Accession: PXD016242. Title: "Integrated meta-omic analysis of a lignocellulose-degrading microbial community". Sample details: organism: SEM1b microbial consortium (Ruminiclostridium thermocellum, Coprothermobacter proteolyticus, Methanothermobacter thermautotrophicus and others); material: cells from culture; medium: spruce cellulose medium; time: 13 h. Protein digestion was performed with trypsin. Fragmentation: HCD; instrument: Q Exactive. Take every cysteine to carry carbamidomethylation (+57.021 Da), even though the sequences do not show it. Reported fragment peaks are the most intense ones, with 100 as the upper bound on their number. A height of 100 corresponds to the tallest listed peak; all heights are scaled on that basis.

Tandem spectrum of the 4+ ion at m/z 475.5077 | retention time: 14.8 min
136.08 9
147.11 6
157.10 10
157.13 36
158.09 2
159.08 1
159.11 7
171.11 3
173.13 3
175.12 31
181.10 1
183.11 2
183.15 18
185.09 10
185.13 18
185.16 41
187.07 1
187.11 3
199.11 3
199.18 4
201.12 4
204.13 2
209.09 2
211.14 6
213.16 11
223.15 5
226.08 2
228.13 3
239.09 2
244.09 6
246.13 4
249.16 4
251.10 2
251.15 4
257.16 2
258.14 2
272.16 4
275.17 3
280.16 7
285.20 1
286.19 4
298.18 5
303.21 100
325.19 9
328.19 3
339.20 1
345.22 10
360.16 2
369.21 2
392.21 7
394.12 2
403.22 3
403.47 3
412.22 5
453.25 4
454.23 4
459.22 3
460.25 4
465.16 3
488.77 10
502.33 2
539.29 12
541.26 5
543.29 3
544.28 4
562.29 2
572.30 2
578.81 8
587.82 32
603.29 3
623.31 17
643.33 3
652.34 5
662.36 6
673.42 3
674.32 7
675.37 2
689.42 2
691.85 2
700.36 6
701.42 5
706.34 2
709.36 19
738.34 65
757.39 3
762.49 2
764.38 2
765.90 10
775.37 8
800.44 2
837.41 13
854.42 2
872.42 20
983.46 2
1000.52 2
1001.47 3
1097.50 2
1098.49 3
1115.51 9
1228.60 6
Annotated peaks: {"int(SP-CO)": 157.10, "a2": 157.13, "y1-NH3": 158.09, "int(AS)": 159.08, "int(PT-CO)": 171.11, "int(LS-CO)": 173.13, "y1": 175.12, "int(PT-H2O)": 181.10, "int(LS-H2O)": 183.11, "int(PL-CO)": 183.15, "int(SP)": 185.09, "b2": 185.13, "int(PT)": 199.11, "int(LS)": 201.12, "int(PL)": 211.14, "int(NE-H2O)": 226.08, "int(LN)": 228.13, "int(NE)": 244.09, "b3": 272.16, "int(LSP-H2O)": 280.16, "y2-H2O": 285.20, "y2-NH3": 286.19, "int(LSP)": 298.18, "y2": 303.21, "int(PLN)": 325.19, "int(PFD)": 360.16, "b4": 369.21, "y10 3+": 392.21, "int(SPLN)": 412.22, "y7 2+": 453.25, "int(PLNE)": 454.23, "y8 2+": 488.77, "y9 2+": 539.29, "y14 3+": 543.29, "y15 3+": 572.30, "y10-H2O 2+": 578.81, "y10 2+": 587.82, "y11-H2O 2+": 643.33, "y11 2+": 652.34, "y5": 662.36, "y12-H2O 2+": 700.36, "y12 2+": 709.36, "y13-NH3 2+": 757.39, "y13 2+": 765.90}
Matches:
1. ALSPLNEPTASRPFDKR (almost certain)
Mods: none
Molecular formula: C83H135N25O26
Calculated monoisotopic mass: 1898.0010 Da
Backbone bonds with an ion: 12 of 16
Organism: Coprothermobacter proteolyticus
Measured neutral mass: 1898.002 Da